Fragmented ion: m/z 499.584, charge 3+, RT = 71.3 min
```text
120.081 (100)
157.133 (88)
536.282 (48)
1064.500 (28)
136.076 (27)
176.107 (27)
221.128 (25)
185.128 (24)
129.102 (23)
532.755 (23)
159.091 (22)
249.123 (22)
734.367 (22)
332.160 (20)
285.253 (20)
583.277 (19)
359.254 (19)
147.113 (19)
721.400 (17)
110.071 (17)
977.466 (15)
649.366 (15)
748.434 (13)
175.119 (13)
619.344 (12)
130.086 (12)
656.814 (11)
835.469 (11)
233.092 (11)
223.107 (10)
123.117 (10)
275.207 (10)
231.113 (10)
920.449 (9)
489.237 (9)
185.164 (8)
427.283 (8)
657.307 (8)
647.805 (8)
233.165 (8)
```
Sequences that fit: {"ALFTSGWN[Deamidated]NTEKK": "probable, 95%"}
Modifications: deamidation on N8
Formula: C67H101N17O22
Observed mass: 1495.730 Da
Marked peaks:
- 120.081: immonium F
- 157.133: a2+
- 1064.500: y9+
- 221.128: internal FT-CO
- 185.128: b2+
- 129.102: y1-H2O+
- 532.755: y9++
- 159.091: immonium W
- 249.123: internal FT
- 734.367: y6+
- 583.277: y10++
- 147.113: y1+
- 977.466: y8+
- 619.344: y5+
- 130.086: y1-NH3+
- 656.814: y11++
- 275.207: y2+
- 231.113: internal FT-H2O
- 920.449: y7+
- 489.237: y8++
- 647.805: y11-H2O++

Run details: Derived from Homo sapiens. Experimental condition: material: ejaculated spermatozoa. Digestion of the proteins employed trypsin. Note that fragmentation was by HCD.